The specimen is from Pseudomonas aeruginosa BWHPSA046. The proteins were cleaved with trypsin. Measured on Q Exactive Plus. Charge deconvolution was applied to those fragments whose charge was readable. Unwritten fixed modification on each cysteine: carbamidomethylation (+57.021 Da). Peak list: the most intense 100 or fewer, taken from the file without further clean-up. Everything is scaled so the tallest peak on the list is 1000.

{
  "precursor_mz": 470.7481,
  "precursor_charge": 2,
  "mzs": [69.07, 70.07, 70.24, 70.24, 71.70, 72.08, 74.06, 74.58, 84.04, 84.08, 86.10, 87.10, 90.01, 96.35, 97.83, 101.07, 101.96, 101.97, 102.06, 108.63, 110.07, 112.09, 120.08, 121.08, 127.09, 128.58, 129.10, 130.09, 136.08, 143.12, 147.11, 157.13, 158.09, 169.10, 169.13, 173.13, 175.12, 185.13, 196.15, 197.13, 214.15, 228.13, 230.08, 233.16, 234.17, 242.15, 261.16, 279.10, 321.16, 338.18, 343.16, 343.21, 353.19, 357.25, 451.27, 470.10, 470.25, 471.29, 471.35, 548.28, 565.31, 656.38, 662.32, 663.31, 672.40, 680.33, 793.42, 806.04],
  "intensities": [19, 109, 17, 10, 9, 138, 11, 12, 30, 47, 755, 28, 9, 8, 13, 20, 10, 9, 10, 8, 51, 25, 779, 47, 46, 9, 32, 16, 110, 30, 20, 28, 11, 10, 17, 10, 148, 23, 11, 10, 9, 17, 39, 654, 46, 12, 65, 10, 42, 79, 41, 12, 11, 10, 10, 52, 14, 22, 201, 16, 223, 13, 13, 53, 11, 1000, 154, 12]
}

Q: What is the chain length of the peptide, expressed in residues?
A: Length: 7 residues.

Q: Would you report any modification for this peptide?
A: No, none.

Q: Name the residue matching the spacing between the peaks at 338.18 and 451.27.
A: The spacing comes out at 113.09. That corresponds to leucine or isoleucine (L/I), residue mass 113.08.

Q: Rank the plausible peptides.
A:
1) FIDNIYR (firm, 99%)

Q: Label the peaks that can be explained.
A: 680.33 -> y5, 120.08 -> imm(F), 86.10 -> imm(L/I), 233.16 -> a2, 565.31 -> y4, 793.42 -> y6, 175.12 -> y1, 136.08 -> imm(Y), 338.18 -> y2, 261.16 -> b2, 663.31 -> y5-NH3, 121.08 -> imm(F) 13C, 234.17 -> a2 13C, 321.16 -> y2-NH3, 343.16 -> int(IDN), 230.08 -> int(DN), 87.10 -> imm(L/I) 13C, 112.09 -> imm(R-NH3), 228.13 -> int(NI), 548.28 -> y4-NH3, 662.32 -> y5-H2O, 158.09 -> y1-NH3, 451.27 -> y3

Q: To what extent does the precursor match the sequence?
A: Calculated m/z: 470.7480; error: +0.2 ppm.